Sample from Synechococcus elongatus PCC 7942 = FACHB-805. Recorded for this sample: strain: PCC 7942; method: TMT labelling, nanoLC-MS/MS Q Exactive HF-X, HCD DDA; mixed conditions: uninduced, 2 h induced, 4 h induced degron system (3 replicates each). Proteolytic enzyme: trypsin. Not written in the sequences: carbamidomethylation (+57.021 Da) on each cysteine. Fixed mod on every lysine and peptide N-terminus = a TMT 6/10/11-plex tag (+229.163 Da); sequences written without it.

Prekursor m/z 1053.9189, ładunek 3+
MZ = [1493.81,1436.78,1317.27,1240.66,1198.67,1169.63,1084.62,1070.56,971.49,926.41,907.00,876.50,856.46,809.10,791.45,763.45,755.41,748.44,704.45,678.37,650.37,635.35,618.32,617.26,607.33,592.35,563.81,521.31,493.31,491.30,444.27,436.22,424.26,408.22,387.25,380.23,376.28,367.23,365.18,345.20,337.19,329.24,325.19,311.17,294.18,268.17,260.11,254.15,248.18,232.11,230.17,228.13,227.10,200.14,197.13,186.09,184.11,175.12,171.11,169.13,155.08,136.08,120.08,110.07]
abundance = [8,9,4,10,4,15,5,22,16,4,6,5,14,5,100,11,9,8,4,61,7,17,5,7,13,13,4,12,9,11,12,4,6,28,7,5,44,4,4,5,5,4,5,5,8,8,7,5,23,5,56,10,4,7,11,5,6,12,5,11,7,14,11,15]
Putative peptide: VDYAIPPVNINIQGPVAVVDTYTDK
Assignment confidence: confident
Mods: only the fixed ones | Formula: C139[13C]8H233N31[15N]2O43 | Precursor error: +2.5 ppm | Explained intensity: 78% | Measured neutral mass: 3158.735 Da | Order not shown by the fragments: P6-V8, I10-Q13, P15-V16
Identified fragments:
376.28,y1
491.30,y2
592.35,y3
755.41,y4
856.46,y5
971.49,y6
1070.56,y7
1169.63,y8
1240.66,y9
1436.78,y11
1493.81,y12
329.24,b1
444.27,b2
607.33,b3
678.37,b4
791.45,b5
1084.62,b8
1198.67,b9
650.37,a4
763.45,a5
155.08,int(GP)
169.13,int(PV-CO)
171.11,int(VA)
186.09,int(QG)
197.13,int(PV)
200.14,int(NI-CO)
228.13,int(NI)
254.15,int(GPV)
268.17,int(PVA)
294.18,int(PPV)
311.17,int(PVN)
325.19,int(GPVA)
367.23,int(PVAV)
408.22,int(PPVN)
424.26,int(PVNI)
521.31,int(PPVNI)
635.35,int(PPVNIN)
136.08,immonium Y
230.17,intact tag